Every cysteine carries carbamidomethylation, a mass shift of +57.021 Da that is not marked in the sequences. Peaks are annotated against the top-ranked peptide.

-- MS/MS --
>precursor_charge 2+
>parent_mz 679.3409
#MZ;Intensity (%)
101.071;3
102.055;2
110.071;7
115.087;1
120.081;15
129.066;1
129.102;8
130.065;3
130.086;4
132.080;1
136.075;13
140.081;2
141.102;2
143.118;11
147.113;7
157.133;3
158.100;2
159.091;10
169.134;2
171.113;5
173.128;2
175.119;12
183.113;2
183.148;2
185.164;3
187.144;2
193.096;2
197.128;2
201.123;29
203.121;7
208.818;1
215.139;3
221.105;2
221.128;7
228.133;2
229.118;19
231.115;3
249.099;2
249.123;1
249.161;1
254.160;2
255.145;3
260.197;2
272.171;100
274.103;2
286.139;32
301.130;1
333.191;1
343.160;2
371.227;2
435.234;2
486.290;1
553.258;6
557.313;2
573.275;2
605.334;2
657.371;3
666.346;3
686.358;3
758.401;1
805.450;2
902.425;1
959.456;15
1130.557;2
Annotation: immonium E (102.055), int. LG-CO (143.118), immonium W (159.091), int. LG (171.113), y1 (175.119), a2 (201.123), int. GIG (228.133), b2 (229.118), y2-H2O (254.160), y2-NH3 (255.145), y2 (272.171), int. GSE (274.103), b3 (286.139), y4 (573.275), y5 (686.358), y8 (959.456)
Leading candidate: DLGIGSELWDPR
Reliability: 99%
Mods: none | Monoisotopic mass: 1356.6674 Da | Explained intensity: 63% | Observed mass: 1356.667 Da | Order not fixed by the main ion series: D1-L2, G5-E7, W9-D10

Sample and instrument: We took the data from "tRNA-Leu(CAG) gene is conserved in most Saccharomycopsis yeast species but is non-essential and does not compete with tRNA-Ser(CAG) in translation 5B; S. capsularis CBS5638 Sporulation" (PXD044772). In terms of species, the sample is from Saccharomycopsis capsularis. Recorded for this sample: strain: CBS5638; material: cells; treatment: sporulation; time: 24 days; medium: YM agar. Enzyme used for proteolysis: trypsin. Acquisition was done on Q Exactive. Fragment m/z values are singly charged equivalents where a charge could be assigned, and as recorded otherwise.